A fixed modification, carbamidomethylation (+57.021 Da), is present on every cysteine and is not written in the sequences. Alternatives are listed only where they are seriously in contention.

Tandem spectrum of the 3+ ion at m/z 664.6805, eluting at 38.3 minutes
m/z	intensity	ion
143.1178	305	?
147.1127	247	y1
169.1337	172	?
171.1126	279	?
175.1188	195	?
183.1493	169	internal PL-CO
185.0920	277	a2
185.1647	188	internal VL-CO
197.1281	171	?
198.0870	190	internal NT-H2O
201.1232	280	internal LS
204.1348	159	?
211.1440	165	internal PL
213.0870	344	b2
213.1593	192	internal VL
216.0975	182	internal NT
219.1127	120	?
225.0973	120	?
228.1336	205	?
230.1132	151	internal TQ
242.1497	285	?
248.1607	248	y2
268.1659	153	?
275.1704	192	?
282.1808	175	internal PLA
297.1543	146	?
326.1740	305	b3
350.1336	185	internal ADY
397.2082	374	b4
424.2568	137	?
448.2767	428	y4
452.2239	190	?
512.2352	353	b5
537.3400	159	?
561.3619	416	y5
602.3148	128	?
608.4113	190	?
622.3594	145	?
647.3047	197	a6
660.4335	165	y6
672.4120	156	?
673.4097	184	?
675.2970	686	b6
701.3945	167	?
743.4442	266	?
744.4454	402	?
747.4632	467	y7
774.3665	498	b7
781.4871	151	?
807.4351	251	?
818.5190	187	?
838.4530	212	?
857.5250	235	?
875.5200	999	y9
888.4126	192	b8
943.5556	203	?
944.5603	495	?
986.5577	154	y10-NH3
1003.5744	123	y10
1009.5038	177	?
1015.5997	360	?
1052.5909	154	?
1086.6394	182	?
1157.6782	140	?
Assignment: DPLADYVNTQGASVLSLTK
How sure: near certain, 99%
Molecular formula: C87H142N22O31 | Calculated monoisotopic mass: 1991.0211 Da | Precursor mass error: -0.7 ppm | Explained intensity: 53% | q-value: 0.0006 | Precursor neutral mass: 1991.020 Da | Specificity: one end was not made by the enzyme

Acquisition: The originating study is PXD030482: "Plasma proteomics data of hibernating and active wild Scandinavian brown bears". Sample origin: Ursus arctos arctos. Recorded for this sample: material: blood plasma (EDTA); extract: 50K MWCO filter permeate. Digestion protease: trypsin. Fragmentation by HCD; spectra measured on Q Exactive HF.